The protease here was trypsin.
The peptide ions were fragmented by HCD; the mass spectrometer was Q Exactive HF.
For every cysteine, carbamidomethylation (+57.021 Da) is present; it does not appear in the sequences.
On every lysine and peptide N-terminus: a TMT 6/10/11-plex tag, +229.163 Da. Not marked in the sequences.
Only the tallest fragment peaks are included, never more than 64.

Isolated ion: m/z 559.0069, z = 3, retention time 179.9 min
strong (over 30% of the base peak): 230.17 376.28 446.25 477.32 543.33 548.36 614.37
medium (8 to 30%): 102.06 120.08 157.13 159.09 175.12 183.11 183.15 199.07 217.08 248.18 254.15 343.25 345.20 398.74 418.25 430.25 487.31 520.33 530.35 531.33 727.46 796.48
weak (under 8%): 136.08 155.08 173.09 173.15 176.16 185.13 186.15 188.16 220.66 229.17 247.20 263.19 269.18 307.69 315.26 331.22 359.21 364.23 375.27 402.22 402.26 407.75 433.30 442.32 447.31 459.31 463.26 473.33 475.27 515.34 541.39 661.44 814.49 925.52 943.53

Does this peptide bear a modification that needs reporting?
None.

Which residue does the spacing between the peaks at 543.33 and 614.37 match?
The spacing of 71.04 matches alanine (A), whose residue mass is 71.04.

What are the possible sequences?
EALALSEALATK
ID confidence: secure, 99%

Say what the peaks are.
imm E 102.06
internal AT-H2O 155.08
internal AL-CO 157.13
internal AT 173.09
internal AL 185.13
internal SE-H2O 199.07
internal SE 217.08
tag ion 230.17
a1 331.22
b1 359.21
y1 376.28
a2 402.26
b2 430.25
y2-H2O 459.31
y2 477.32
a3 515.34
y3-H2O 530.35
y3-NH3 531.33
b3 543.33
y3 548.36
b4 614.37
y4 661.44
b5 727.46
b6-H2O 796.48
b6 814.49
b7-H2O 925.52
b7 943.53

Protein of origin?
CobW C-terminal domain-containing protein (EHUX00137_LOCUS27049, R1CKA0), residues 390 to 401.

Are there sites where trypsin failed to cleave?
There are none.

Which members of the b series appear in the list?
b1, b2, b3, b4, b5, b6 and b7.